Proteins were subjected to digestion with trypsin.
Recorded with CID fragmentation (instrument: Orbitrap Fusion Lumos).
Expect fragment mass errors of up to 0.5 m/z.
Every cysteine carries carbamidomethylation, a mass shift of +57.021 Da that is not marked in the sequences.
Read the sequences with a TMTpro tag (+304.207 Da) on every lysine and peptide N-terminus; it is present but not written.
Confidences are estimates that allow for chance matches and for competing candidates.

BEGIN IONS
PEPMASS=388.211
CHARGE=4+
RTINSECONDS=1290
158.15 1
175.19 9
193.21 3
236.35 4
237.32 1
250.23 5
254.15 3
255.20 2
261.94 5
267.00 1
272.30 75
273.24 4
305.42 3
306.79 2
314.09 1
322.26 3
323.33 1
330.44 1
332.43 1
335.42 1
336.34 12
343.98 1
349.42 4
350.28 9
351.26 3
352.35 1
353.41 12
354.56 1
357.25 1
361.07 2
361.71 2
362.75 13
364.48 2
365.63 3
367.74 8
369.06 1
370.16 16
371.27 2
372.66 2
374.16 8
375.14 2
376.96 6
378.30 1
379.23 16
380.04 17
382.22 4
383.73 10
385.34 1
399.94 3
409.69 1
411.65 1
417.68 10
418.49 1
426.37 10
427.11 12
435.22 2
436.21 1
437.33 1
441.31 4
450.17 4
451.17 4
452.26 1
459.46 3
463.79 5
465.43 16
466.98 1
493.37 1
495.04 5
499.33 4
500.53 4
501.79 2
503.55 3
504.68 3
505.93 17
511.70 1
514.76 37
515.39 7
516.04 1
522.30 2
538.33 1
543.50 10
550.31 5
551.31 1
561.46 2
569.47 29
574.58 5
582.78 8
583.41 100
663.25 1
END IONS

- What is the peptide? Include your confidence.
  - CPHVTEHIPR (0.99)

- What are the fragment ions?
  y1 at 175.19, y2 at 272.30, b3++ at 350.28, y9+++ at 362.75, y7++ at 426.37, b1 at 465.43, b6-H2O++ at 505.93, b6++ at 514.76, y9++ at 543.50, b7++ at 583.41

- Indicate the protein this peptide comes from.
  Lanosterol synthase (LSS, P48449), residues 471 to 480.

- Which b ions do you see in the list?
  b1, b3, b6 and b7.